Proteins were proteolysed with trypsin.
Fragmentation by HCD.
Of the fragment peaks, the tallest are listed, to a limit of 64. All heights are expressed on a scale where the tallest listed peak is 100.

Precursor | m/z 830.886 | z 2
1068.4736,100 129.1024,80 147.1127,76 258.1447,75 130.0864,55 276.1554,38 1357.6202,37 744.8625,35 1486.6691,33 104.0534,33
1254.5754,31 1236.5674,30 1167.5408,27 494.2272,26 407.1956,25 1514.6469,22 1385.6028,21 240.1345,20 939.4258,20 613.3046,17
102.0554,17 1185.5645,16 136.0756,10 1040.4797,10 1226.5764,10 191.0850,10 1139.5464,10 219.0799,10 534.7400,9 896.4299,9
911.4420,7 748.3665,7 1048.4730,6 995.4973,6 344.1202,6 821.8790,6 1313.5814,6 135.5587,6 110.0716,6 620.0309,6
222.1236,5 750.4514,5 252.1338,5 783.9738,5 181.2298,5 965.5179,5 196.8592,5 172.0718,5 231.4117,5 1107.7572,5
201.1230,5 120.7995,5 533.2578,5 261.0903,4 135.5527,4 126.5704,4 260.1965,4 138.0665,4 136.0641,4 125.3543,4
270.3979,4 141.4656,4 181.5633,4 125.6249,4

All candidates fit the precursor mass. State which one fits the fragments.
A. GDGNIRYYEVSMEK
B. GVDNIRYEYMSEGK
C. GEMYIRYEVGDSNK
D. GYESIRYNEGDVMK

GDGNIRYYEVSMEK, listed as A.

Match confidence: confident, 99%
Ion assignments: immonium E = 102.0554 | immonium M = 104.0534 | y1-H2O = 129.1024 | y1-NH3 = 130.0864 | immonium Y = 136.0756 | y1 = 147.1127 | internal GN = 172.0718 | internal SM-CO = 191.0850 | internal SM = 219.0799 | y2-H2O = 258.1447 | internal ME = 261.0903 | y2 = 276.1554 | b4 = 344.1202 | y3 = 407.1956 | y4 = 494.2272 | b9(2+) = 534.7400 | b6 = 613.3046 | y12(2+) = 744.8625 | parent-H2O(2+) = 821.8790 | a8 = 911.4420 | b8 = 939.4258 | a9 = 1040.4797 | y8 = 1048.4730 | b9 = 1068.4736 | a10 = 1139.5464 | b10 = 1167.5408 | a11 = 1226.5764 | b11-H2O = 1236.5674 | b11 = 1254.5754 | a12 = 1357.6202 | b12 = 1385.6028 | a13 = 1486.6691 | b13 = 1514.6469